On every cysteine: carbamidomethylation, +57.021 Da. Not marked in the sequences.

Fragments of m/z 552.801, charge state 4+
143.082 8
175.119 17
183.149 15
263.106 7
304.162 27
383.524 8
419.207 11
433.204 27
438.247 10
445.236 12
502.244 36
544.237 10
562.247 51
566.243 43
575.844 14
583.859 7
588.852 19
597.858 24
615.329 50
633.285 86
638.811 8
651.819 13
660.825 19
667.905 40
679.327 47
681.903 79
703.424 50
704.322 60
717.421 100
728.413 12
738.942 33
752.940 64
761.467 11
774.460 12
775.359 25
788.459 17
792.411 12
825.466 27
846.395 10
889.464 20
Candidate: [+42.0106]-AVAGAKRRAVATPAAAAAEEER (90%)
Elemental formula: C92H158N32O31 | Calculated monoisotopic mass: 2207.1771 Da | Matched intensity: 55% | Cleavages seen: 9 of 21 | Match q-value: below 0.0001 | Organism: Mus musculus | Order not shown by the fragments: A1-T12, P13-A14
Identified fragments: 175.119: y1, 304.162: y2, 433.204: y3, 562.247: y4, 633.285: y5, 704.322: y6, 775.359: y7, 846.395: y8, 597.858: b12++, 681.903: b14++, 717.421: b15++, 752.940: b16++, 788.459: b17++, 544.237: y4-H2O, 588.852: b12-H2O++, 143.082: int AA

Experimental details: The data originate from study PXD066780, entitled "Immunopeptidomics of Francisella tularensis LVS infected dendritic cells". Proteolytic digestion was not part of the sample preparation. MS/MS acquired on Q Exactive.